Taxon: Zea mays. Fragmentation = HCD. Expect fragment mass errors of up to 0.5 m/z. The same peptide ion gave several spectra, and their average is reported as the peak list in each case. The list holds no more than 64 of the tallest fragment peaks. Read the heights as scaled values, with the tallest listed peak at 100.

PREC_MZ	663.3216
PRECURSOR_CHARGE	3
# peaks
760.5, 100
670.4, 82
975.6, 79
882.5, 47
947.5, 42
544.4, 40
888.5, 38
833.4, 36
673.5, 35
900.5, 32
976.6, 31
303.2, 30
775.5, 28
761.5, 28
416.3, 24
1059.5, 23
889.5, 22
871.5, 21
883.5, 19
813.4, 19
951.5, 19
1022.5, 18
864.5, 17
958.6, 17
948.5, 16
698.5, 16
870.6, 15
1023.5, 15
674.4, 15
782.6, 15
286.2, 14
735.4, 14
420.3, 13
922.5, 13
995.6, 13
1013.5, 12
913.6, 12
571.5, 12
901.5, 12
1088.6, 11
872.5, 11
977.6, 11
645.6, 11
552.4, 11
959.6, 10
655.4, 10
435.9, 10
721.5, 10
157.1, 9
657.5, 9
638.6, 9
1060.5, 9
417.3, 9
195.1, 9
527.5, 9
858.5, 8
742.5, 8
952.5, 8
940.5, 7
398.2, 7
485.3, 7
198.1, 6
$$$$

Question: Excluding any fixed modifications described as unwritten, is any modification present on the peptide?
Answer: No, none to report.

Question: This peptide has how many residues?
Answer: Number of residues: 17.

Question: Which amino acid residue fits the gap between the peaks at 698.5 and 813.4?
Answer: The match is aspartate (D): gap 114.9, residue mass 115.0.

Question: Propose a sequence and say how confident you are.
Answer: THSLMQDSLSQSEQIQR
Match probability: 0.99

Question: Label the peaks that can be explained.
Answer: 303.2 y2, 416.3 y3, 417.3 y3 isotope, 544.4 y4, 552.4 b5-H2O, 655.4 y5-H2O, 657.5 precursor-H2O^3+, 670.4 a6, 673.5 y5, 674.4 y5 isotope, 698.5 b6, 742.5 y6-H2O, 760.5 y6, 761.5 y6 isotope, 775.5 y13^2+, 813.4 b7, 871.5 y7-NH3, 872.5 y7-NH3 isotope, 882.5 b8-H2O, 883.5 b8-H2O isotope, 888.5 y7, 889.5 y7 isotope, 900.5 b8, 901.5 b8 isotope, 958.6 y8-NH3, 959.6 y8-NH3 isotope, 975.6 y8, 976.6 y8 isotope, 995.6 b9-H2O, 1013.5 b9, 1088.6 y9

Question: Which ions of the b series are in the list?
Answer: b6, b7, b8 and b9.